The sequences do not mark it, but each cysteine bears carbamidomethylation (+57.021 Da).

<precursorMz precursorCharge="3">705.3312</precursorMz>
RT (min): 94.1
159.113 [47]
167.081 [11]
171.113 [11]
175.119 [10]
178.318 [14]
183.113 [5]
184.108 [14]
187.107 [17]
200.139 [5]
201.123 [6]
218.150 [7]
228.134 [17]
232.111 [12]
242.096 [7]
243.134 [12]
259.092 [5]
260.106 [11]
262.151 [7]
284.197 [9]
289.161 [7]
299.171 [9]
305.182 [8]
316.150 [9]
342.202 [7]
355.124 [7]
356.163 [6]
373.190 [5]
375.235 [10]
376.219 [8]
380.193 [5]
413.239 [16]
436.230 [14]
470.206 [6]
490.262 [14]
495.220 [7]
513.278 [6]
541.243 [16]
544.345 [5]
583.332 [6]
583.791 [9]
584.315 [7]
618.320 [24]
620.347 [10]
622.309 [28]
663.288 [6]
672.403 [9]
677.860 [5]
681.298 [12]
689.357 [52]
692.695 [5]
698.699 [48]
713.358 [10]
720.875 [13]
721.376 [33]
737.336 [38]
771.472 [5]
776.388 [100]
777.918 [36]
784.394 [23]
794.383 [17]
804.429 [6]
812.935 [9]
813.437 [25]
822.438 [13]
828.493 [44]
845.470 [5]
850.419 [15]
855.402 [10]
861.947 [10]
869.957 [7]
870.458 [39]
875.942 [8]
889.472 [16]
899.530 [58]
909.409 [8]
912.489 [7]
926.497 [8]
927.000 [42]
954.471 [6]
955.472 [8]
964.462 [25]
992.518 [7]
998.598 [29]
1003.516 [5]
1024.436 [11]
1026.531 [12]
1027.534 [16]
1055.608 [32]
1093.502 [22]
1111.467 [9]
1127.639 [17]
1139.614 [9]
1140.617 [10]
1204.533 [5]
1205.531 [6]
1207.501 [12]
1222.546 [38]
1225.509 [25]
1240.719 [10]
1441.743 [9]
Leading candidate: ELHDWIDDSNLSAQDISR (high, 99%)
PTMs: none
Molecular formula: C89H136N26O34
Theoretical neutral mass: 2112.9712 Da
Neutral mass: 2112.972 Da
Peak assignments: [(175.119, "y1"), (243.134, "b2"), (262.151, "y2"), (316.150, "int(DIS)"), (375.235, "y3"), (380.193, "b3"), (436.230, "y8-H2O 2+"), (490.262, "y4"), (495.220, "b4"), (618.320, "y5"), (663.288, "b5-H2O"), (681.298, "b5"), (689.357, "y6"), (776.388, "y7"), (794.383, "b6"), (889.472, "y8"), (909.409, "b7"), (1003.516, "y9"), (1024.436, "b8"), (1111.467, "b9"), (1207.501, "b10-H2O"), (1225.509, "b10")]
Another precursor seems to contribute: QMLNALSDVLNKAEAHASAK (3+), giving y2 218.150, b2 260.106, y3 305.182, b3 373.190, y4 376.219, y5 513.278, y6 584.315, y7 713.358, y8 784.394, y9 912.489, y10 1026.531, y11 1139.614

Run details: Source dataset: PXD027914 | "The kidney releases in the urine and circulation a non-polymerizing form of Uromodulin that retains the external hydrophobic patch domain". Experimental condition: organism: Homo sapiens; method: Orbitrap Fusion Lumos, trypsin digest, EThcD. Protein cleavage by trypsin. Which fragmentation method? HCD.